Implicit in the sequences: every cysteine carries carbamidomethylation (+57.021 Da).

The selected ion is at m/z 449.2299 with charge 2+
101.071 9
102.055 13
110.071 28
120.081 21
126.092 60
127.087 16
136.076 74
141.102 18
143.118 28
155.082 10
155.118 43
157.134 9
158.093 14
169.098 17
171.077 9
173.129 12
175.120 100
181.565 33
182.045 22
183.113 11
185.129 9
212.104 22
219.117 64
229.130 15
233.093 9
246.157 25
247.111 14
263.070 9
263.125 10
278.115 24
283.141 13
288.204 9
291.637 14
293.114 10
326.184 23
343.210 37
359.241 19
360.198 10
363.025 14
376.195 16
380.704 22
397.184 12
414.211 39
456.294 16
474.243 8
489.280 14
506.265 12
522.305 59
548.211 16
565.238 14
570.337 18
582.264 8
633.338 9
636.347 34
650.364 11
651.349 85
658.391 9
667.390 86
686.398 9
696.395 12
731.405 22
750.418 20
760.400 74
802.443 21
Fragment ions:
- y1, 175.120
- y2, 246.157
- y3, 359.241
- y4, 522.305
- y5, 651.349
- y6, 750.418
- b2, 247.111
- y1-NH3, 158.093
- y2-NH3, 229.130
- y5-H2O, 633.338
- b2-CH4SO, 183.113
- a2, 219.117
- Imm-E, 102.055
- Imm-Y, 136.076
Best hit: M[Oxidation]VEYLAR (99%)
Elemental formula: C39H64N10O12S | Monoisotopic mass: 896.4426 Da | Intensity explained: 34% | Precursor neutral mass: 896.445 Da

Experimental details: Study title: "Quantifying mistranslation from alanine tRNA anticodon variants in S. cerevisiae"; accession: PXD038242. Sample organism: Saccharomyces cerevisiae. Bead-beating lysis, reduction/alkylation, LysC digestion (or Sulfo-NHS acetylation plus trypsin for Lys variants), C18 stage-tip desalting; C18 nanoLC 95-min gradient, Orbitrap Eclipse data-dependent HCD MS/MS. Recorded for this sample: material: cells; medium: medium lacking leucine and uracil. Digestion: trypsin. Spectra from Orbitrap Eclipse, fragmentation method HCD.